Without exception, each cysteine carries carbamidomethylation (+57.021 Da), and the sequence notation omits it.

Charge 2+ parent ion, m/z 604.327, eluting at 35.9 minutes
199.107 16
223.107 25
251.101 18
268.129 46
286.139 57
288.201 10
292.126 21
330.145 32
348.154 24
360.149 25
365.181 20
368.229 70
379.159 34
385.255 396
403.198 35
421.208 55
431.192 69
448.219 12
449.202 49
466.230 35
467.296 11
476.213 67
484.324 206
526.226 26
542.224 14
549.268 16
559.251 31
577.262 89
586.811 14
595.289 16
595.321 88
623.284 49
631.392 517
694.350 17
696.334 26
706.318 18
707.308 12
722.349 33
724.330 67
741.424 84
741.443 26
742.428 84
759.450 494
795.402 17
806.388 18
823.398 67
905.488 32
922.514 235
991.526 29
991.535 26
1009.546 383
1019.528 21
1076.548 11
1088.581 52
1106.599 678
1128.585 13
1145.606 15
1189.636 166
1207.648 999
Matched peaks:
m/z 199.107: b2
m/z 223.107: int(SY-CO)
m/z 251.101: int(SY)
m/z 268.129: b3-H2O
m/z 286.139: b3
m/z 288.201: y2
m/z 292.126: int(YQ)
m/z 330.145: int(PSY-H2O)
m/z 348.154: int(PSY)
m/z 368.229: y3-NH3
m/z 379.159: int(SYQ)
m/z 385.255: y3
m/z 421.208: a4
m/z 431.192: b4-H2O
m/z 449.202: b4
m/z 467.296: y4-NH3
m/z 476.213: int(PSYQ)
m/z 484.324: y4
m/z 526.226: int(SYQF)
m/z 549.268: a5
m/z 559.251: b5-H2O
m/z 577.262: b5
m/z 595.321: precursor-H2O²⁺
m/z 623.284: int(PSYQF)
m/z 631.392: y5
m/z 696.334: a6
m/z 706.318: b6-H2O
m/z 707.308: b6-NH3
m/z 722.349: int(PSYQFV)
m/z 724.330: b6
m/z 742.428: y6-NH3
m/z 759.450: y6
m/z 795.402: a7
m/z 823.398: b7
m/z 905.488: y7-NH3
m/z 922.514: y7
m/z 991.535: y8-H2O
m/z 1009.546: y8
m/z 1088.581: y9-H2O
m/z 1106.599: y9
m/z 1207.648: precursor
Leading candidate: TPSYQFVPIR
Certainty: 0.99
Mods: none | Chemical formula: C57H86N14O15 | Theoretical neutral mass: 1206.6397 Da | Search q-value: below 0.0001 | Protein's organism: Caulobacter vibrioides | Residues whose order the peaks leave open: I9-R10

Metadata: Species of origin: Caulobacter vibrioides NA1000. The digest was prepared with trypsin. What were the spectra measured on? timsTOF Pro.